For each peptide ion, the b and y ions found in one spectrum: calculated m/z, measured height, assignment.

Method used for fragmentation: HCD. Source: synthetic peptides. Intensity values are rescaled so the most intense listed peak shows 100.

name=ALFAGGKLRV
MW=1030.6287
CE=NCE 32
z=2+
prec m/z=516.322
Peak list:
118.086|1 (y(1))
185.128|42 (b(2))
274.187|3 (y(2))
286.698|2 (y(5) 2+)
315.208|18 (y(6) 2+)
332.197|28 (b(3))
350.727|40 (y(7) 2+)
387.271|7 (y(3))
403.234|3 (b(4))
424.261|100 (y(8) 2+)
457.782|2 (b(9) 2+)
480.803|17 (y(9) 2+)
515.366|4 (y(4))
572.388|15 (y(5))
629.409|87 (y(6))
700.446|80 (y(7))
847.515|63 (y(8))
960.599|1 (y(9))
END

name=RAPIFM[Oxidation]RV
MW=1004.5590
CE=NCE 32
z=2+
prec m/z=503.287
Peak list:
118.086|20 (y(1))
228.146|41 (b(2))
274.187|16 (y(2))
389.718|21 (y(6) 2+)
438.282|78 (b(4))
444.747|33 (b(7) 2+)
585.351|100 (b(5))
732.386|19 (b(6))
778.428|41 (y(6))
849.465|19 (y(7))
END

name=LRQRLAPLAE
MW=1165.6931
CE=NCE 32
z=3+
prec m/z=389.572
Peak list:
148.060|86 (y(1))
219.098|20 (y(2))
270.192|4 (b(2))
277.680|16 (b(4) 2+)
334.222|7 (b(5) 2+)
369.740|74 (b(6) 2+)
418.267|53 (b(7) 2+)
474.809|100 (b(8) 2+)
510.327|23 (b(9) 2+)
554.352|2 (b(4))
738.473|2 (b(6))
835.526|10 (b(7))
948.610|5 (b(8))
END